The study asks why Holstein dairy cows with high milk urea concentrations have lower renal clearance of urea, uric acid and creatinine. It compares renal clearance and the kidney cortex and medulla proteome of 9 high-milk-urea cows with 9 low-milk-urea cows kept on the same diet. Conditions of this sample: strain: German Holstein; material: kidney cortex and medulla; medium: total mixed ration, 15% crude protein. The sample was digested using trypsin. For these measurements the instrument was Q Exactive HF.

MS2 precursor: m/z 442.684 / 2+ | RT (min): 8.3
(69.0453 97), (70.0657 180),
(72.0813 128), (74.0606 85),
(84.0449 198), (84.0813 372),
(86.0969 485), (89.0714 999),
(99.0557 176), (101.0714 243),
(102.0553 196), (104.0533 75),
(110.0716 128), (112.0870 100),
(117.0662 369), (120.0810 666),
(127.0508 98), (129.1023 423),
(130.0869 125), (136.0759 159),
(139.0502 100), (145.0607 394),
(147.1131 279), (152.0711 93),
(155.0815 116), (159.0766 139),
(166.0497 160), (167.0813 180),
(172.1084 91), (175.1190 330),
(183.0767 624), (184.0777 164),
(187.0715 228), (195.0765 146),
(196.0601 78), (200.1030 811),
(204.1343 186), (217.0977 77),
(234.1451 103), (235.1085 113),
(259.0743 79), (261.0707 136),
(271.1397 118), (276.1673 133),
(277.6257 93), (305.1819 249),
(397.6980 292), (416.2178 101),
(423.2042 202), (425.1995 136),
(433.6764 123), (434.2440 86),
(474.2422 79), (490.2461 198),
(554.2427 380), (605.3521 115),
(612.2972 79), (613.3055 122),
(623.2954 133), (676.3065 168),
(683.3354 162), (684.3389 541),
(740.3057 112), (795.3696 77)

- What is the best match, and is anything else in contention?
  1) GSGEMM[Oxidation]TR | fairly confident
2) GSGEM[Oxidation]MTR | doubtful

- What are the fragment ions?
  74.0606 (imm T), 84.0449 (imm E-H2O), 102.0553 (imm E), 104.0533 (imm M), 112.0870 (imm R-NH3), 117.0662 (a2), 127.0508 (b2-H2O), 145.0607 (b2), 175.1190 (y1), 276.1673 (y2), 277.6257 (y4^2), 423.2042 (y3), 433.6764 (prec-H2O^2), 490.2461 (y4-CH4SO), 554.2427 (y4), 676.3065 (y6-CH4SO), 740.3057 (y6)

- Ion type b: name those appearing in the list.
  b2.

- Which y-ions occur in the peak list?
  y1, y2, y3, y4 and y6.

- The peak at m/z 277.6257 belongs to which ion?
  The m/z 277.6257 peak is y4^2, meaning the last 4 residues (MMTR), charge 2+.